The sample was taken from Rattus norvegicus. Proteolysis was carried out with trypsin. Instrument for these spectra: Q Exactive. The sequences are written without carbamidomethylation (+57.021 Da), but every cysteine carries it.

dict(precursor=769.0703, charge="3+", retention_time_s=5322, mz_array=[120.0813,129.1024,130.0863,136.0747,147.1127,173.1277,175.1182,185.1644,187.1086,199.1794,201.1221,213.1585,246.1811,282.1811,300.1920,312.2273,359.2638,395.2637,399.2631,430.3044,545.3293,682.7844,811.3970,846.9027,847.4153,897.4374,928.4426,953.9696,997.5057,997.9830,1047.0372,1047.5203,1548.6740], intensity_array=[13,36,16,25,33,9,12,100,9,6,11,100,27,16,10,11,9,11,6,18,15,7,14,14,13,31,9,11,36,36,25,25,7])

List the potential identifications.
VLVSLTAGGRDEGNYLDDALVK (confidence 0.99)

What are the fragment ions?
129.1024  y1-H2O
130.0863  y1-NH3
136.0747  imm(Y)
147.1127  y1
173.1277  internal SL-CO
185.1644  a2
187.1086  internal VS
201.1221  internal SL
213.1585  b2
246.1811  y2
282.1811  internal LVS-H2O
300.1920  internal LVS
312.2273  b3
359.2638  y3
399.2631  b4
430.3044  y4
545.3293  y5
811.3970  y15++
846.9027  y16++
897.4374  y17++
953.9696  y18++
997.5057  y19++
1047.0372  y20++

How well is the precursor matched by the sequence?
From the calculated m/z, 769.0727, an error of -3.1 ppm follows.

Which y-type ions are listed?
y1, y2, y3, y4, y5, y15, y16, y17, y18, y19 and y20.

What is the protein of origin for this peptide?
Annexin (Anxa4, A6IAZ2), residues 151 to 172.